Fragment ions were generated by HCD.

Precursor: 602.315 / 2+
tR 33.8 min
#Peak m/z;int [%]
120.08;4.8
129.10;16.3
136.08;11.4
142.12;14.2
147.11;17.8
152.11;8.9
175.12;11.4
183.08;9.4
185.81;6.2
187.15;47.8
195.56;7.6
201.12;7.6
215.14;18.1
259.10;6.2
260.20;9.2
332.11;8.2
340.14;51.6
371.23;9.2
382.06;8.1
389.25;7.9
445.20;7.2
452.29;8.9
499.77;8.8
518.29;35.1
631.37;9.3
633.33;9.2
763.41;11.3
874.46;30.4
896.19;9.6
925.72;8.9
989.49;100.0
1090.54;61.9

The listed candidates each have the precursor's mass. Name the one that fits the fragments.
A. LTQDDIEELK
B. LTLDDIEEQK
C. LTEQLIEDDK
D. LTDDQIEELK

Final answer: D, LTDDQIEELK. Matched b and y ion counts: 8 for A, 4 for B, 4 for C and 10 for D.

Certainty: very high, 99%
Labelled peaks: 129.10 [y(1)-H2O], 147.11 [y(1)], 187.15 [a(2)], 215.14 [b(2)], 259.10 [int EE], 260.20 [y(2)], 332.11 [int TDD], 371.23 [y(3)-H2O], 389.25 [y(3)], 445.20 [b(4)], 518.29 [y(4)], 631.37 [y(5)], 874.46 [y(7)], 989.49 [y(8)], 1090.54 [y(9)]